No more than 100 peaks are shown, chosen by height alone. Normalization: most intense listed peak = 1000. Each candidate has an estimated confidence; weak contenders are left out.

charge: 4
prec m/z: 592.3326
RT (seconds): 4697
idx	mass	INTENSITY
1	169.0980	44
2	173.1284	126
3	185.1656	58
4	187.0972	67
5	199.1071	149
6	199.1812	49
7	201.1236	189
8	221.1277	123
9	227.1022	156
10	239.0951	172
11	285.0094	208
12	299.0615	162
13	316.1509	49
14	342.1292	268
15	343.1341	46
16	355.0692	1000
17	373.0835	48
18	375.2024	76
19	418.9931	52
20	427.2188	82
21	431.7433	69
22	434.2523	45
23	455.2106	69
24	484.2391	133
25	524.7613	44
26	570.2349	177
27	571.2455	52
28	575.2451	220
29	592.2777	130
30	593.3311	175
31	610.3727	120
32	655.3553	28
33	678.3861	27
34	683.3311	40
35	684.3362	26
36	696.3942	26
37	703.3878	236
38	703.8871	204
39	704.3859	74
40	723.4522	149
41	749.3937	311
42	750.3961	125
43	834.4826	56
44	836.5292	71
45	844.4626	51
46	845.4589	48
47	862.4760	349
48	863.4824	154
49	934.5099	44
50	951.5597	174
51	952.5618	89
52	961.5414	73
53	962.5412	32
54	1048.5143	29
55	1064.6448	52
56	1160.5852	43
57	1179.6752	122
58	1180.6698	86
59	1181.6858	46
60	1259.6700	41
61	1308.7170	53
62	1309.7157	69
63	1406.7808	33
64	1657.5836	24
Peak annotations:
- 316.15: internal LSD
- 342.13: internal PED
- 343.13: internal PED+i
- 375.20: b7^2
- 431.74: b8^2
- 434.25: b4
- 455.21: internal PEDI
- 484.24: internal PALSD
- 610.37: y5
- 703.39: y12^2
- 703.89: y12^2+i
- 704.39: y12^2+2i
- 723.45: y6
- 749.39: b7
- 750.40: b7+i
- 834.48: a8
- 836.53: y7
- 844.46: b8-H2O
- 845.46: b8-H2O+i
- 862.48: b8
- 863.48: b8+i
- 951.56: y8
- 952.56: y8+i
- 961.54: b9
- 962.54: b9+i
- 1064.64: y9
- 1179.68: y10
- 1180.67: y10+i
- 1308.72: y11
- 1309.72: y11+i
Candidate: KHPALSDIVPEDIDILNHLVK - firm, 99%
Precursor mass error: +0.3 ppm
Bonds covered: 11 of 20
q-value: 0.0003
Protein's organism: Plasmodium falciparum
Observed mass: 2365.301 Da
Residues whose order the peaks leave open: K1-A4, L5-D7, N17-K21

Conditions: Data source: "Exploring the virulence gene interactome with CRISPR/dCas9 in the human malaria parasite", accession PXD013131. The sample analysed here came from Plasmodium falciparum 3D7. The peptides come from proteins digested with trypsin. Acquired on Q Exactive HF-X with HCD.